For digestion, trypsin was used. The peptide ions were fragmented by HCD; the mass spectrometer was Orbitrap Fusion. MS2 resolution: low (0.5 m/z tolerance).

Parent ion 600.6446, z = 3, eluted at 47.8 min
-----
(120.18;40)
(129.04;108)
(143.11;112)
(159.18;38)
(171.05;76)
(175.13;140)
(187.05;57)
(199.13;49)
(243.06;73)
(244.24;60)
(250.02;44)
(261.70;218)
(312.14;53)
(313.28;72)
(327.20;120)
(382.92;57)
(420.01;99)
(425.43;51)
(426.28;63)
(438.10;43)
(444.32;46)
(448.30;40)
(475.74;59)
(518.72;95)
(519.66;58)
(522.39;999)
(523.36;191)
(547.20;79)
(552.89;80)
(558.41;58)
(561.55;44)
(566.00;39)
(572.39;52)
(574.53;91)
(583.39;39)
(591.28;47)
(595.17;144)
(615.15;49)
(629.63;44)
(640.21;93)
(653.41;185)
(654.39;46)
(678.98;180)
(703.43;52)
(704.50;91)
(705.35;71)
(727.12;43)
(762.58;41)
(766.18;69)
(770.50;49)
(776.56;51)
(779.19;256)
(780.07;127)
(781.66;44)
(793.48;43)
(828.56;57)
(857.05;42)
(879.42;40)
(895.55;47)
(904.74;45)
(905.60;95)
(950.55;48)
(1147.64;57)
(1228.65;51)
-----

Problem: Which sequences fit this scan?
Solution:
* SGVSIKGFEGGQMPLHR, 0.99

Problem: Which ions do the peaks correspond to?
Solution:
- 175.13: y(1)
- 312.14: y(2)
- 425.43: y(3)
- 522.39: y(4)
- 261.70: y(4)^2+
- 653.41: y(5)
- 327.20: y(5)^2+
- 781.66: y(6)
- 420.01: y(7)^2+
- 895.55: y(8)
- 448.30: y(8)^2+
- 1228.65: y(11)
- 678.98: y(12)^2+
- 779.19: y(14)^2+
- 828.56: y(15)^2+
- 857.05: y(16)^2+
- 444.32: b(5)
- 572.39: b(6)
- 776.56: b(8)
- 905.60: b(9)
- 1147.64: b(12)
- 574.53: b(12)^2+
- 640.21: b(13)^2+
- 313.28: b(4)-H2O
- 426.28: b(5)-H2O
- 120.18: imm F
- 523.36: y(4) M+1
- 654.39: y(5) M+1

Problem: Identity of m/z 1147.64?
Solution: Ion b(12) is the peak at m/z 1147.64: the first 12 residues (SGVSIKGFEGGQ), charge 1+.

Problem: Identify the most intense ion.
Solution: The peak at m/z 522.39 comes from y(4), that is, the last 4 residues (PLHR), charge 1+.